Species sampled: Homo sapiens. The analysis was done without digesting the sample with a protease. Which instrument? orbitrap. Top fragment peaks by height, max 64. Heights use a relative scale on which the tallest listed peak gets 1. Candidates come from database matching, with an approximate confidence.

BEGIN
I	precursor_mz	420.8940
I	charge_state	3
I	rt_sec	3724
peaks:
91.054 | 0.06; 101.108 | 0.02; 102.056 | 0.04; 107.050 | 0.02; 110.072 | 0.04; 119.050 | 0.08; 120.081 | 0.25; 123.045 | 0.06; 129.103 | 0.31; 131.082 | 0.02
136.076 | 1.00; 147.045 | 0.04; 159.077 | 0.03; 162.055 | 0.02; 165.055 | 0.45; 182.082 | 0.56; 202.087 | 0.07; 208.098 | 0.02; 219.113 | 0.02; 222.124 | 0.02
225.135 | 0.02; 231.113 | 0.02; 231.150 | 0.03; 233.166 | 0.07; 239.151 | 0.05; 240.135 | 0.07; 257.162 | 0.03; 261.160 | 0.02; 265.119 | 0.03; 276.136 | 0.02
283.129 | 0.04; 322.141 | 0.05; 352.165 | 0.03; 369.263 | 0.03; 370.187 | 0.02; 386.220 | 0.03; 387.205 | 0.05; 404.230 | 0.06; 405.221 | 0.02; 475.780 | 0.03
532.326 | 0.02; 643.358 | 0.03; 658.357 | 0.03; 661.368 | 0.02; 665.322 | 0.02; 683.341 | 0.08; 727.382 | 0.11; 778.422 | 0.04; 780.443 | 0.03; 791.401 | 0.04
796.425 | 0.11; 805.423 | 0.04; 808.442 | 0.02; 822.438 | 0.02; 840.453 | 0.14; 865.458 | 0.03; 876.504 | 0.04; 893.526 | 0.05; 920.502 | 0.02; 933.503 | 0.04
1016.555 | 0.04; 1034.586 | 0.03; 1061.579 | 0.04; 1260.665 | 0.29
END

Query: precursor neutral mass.
Mass (neutral) 1259.660 Da, computed as (m/z − 1.00728) × 3.

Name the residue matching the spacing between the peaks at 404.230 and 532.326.
Observed difference: 128.096. Matching residue: lysine (K). Residue mass: 128.095.

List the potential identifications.
KQFKEFLGTY
Posterior probability: 0.99

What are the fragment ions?
y1 182.082, y2 283.129, b2 257.162, b3 404.230, b4 532.326, b5 661.368, b6 808.442, y2-H2O 265.119, y3-H2O 322.141, b2-H2O 239.151, b2-NH3 240.135, b2-H2O^2 120.081, b3-H2O 386.220, b3-NH3 387.205, b5-H2O 643.358, b9-H2O 1061.579, a1 101.108, a6 780.443, precursor 1260.665, GT-CO internal 131.082, GT internal 159.077, FL-CO internal 233.166, FL internal 261.160, QF internal 276.136, imm. E 102.056, imm. Y 136.076

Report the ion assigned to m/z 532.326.
The ion observed at m/z 532.326 is b4. It represents the first 4 residues (KQFK), charge 1+.